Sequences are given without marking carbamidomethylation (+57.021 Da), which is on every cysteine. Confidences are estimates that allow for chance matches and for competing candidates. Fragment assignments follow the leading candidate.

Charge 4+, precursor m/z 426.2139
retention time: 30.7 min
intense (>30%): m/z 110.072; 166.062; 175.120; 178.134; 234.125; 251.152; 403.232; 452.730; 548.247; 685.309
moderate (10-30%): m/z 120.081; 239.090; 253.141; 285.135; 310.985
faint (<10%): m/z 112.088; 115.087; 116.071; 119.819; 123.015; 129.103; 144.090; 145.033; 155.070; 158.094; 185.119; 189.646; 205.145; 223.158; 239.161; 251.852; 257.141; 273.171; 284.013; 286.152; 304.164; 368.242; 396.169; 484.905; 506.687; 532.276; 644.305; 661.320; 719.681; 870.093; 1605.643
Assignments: y(1) 175.120, y(2) 304.164, y(3) 403.232, y(4) 532.276, y(5) 661.320, y(7)++ 452.730, b(2) 251.152, y(1)-NH3 158.094, y(2)-H2O 286.152, y(10)-NH3++ 644.305, a(2) 223.158, int HF-CO 257.141, int HF 285.135, int FERD 548.247, imm(H) 110.072, imm(R-NH3) 112.088, imm(F) 120.081
Best match: LHFERDSREEVER
Chance of being right: 0.99
Monoisotopic mass: 1700.8230 Da | Error: +2.0 ppm | Backbone bonds with an ion: 7 of 12 | Protein: Guanine nucleotide-binding protein-like 1 (GNL1, P36915) | Position in protein: 83-95 | Species: Homo sapiens | Neutral mass: 1700.826 Da | Order taken from the database: L1-H2, F3-D6, S7-R8

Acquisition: This sample is of Homo sapiens origin. The proteins underwent trypsin digestion. Fragmentation by HCD.